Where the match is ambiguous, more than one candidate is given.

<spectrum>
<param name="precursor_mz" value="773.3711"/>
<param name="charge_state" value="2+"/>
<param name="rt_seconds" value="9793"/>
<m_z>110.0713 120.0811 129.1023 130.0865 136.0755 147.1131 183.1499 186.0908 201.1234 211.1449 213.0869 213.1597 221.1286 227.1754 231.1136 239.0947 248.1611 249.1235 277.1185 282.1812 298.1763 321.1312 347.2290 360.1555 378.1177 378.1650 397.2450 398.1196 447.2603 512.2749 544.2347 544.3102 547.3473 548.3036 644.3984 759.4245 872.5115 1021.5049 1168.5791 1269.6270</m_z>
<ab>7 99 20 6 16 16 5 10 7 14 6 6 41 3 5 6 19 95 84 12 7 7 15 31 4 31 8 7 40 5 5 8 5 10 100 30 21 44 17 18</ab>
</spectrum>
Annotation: {"y1 +K": 147.1131, "y2 +T": 248.1611, "y3 +V": 347.2290, "y5 +SL": 547.3473, "y6 +P": 644.3984, "y7 +D": 759.4245, "y8 +L": 872.5115, "y9 +C(mmts)": 1021.5049, "y10 +F": 1168.5791, "y11 +T": 1269.6270, "b2 +FE": 277.1185, "b3 +T": 378.1650, "y1-H2O": 129.1023, "y1-NH3": 130.0865, "b3-H2O": 360.1555, "a2": 249.1235, "int SL": 201.1234, "int DP": 213.0869, "int LV": 213.1597, "int PSL": 298.1763, "int C(mmts)LD": 378.1177, "int PSLV": 397.2450, "int TFC(mmts)": 398.1196, "imm. F": 120.0811}
Suggested sequence: FETFC(mmts)LDPSLVTK
Estimated probability: 99%
Elemental formula: C70H108N14O21S2; Precursor error: +1.4 ppm; Intensity explained: 78%; Cleavages seen: 10 of 12; Protein: Signal recognition particle subunit SRP68 (SRP68, Q9UHB9); Protein positions: 558-570; Species: Homo sapiens; Residues the ladder does not order: F1-E2, S9-L10

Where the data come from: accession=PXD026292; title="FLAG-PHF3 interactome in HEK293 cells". The sample material stems from Homo sapiens. Sample conditions: strain: HEK293T; material: cells (anti-FLAG immunoprecipitate); treatment: empty vector control; time: 48 h after transfection; extract: glycine eluate, trypsin digest. Proteolytic enzyme: trypsin. Spectra were acquired by HCD fragmentation; the instrument was Q Exactive.